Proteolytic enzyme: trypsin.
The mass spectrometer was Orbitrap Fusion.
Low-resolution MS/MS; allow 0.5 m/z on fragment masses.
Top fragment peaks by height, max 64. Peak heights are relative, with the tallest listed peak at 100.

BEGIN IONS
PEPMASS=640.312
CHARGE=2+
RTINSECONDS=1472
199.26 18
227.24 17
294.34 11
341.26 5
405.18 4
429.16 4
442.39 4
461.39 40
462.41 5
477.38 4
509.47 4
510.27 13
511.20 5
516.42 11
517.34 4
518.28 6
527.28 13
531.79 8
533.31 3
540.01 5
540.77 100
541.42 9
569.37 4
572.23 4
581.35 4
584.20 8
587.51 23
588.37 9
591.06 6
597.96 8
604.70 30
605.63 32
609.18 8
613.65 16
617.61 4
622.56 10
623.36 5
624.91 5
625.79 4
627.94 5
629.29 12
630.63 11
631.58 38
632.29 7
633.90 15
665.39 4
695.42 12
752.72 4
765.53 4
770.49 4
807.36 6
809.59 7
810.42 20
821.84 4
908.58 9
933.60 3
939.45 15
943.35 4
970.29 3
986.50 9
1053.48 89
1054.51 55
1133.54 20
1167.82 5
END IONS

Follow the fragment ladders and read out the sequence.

The precursor at m/z 640.312, charge 2+, has a neutral mass of 1278.609 Da.

The y ladder begins at 19.018 (water plus a proton) and is read from the C-terminus:
y2 294.34: +275.32 = a gap that may be C(+57.02) + D, or F + K/Q, or K/Q + M(+15.99) (this step gives no order)
y4 510.27: +215.93 = a gap that may be D + T, or E + S (this step gives no order)
y5 581.35: +71.08 = A
y6 695.42: +114.07 = N
y7 810.42: +115.00 = D
y8 939.45: +129.03 = E
y9 1053.48: +114.03 = N
Spacing between the final y ion and MH+: 226.14 = a gap that may be E + P, or L/I + L/I (this step gives no order)

Starting from a proton (1.007), the b series reads from the N-terminus:
b2 227.24: +226.23 = a gap that may be E + P, or L/I + L/I (this step gives no order)
b3 341.26: +114.02 = N
b ion 770.49: +429.23 = a gap (residues unknown)
b ion 986.50: +216.01 = a gap that may be D + T, or E + S (this step gives no order)
b ion 1133.54: +147.04 = F
MH+ - H2O - last b ion: 128.07 = K/Q

Putting the steps together: [gap 226.23]NEDNA[gap 216.01]F(K/Q). This is not a full sequence.

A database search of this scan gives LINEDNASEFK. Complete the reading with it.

226.23 Da is LI, whose residues add up to 226.168.
216.01 Da is SE, whose residues add up to 216.075.
Calculated mass 1278.609 Da; observed 1278.609 Da.

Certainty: secure, 99%
Matched peaks:
- a2, 199.26
- b2, 227.24
- y2, 294.34
- b3, 341.26
- y3-H2O, 405.18
- a4, 442.39
- y8-H2O^2, 461.39
- y4, 510.27
- y4+i, 511.20
- y9^2, 527.28
- y5, 581.35
- precursor-H2O^2, 631.58
- y6, 695.42
- b7, 770.49
- y7, 810.42
- y8, 939.45
- b9, 986.50
- y9, 1053.48
- y9+i, 1054.51
- b10, 1133.54